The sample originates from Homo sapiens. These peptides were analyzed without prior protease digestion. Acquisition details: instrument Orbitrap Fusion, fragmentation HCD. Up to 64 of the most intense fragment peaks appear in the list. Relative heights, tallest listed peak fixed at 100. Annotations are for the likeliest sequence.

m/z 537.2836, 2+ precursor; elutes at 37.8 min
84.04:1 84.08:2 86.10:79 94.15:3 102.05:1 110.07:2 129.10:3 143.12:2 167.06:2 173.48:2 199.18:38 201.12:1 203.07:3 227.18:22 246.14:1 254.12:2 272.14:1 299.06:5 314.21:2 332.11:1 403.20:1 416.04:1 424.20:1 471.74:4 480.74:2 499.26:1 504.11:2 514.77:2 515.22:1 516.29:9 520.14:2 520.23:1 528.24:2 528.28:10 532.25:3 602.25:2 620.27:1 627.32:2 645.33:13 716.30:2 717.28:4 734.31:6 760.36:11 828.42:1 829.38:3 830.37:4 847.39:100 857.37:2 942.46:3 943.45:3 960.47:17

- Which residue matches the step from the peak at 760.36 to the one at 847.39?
  A gap of 87.03 fits serine (S), residue mass 87.03.

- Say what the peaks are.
  y2 +NL: 246.14
y4 +NR: 516.29
y5 +E: 645.33
y6 +D: 760.36
y7 +S: 847.39
y7 2+: 424.20
y8 +L: 960.47
y8 2+: 480.74
b2 +IL: 227.18
b3 +S: 314.21
b7: 828.42
b8 +N: 942.46
b8 2+: 471.74
y4-NH3: 499.26
y5-H2O: 627.32
y7-H2O: 829.38
y7-NH3: 830.37
y8-NH3: 943.45
a2: 199.18
prec-H2O 2+: 528.28
int. LS: 201.12
int. SD: 203.07
int. SDE: 332.11
int. DENR: 515.22
imm. E-H2O: 84.04
imm. L/I: 86.10
imm. E: 102.05

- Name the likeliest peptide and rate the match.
  ILSDENRNL, confident

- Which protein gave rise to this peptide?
  Angiomotin (AMOT, Q4VCS5), residues 440 to 448.

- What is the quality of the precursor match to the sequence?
  Referenced to the computed m/z of 537.2829, the error is +1.3 ppm.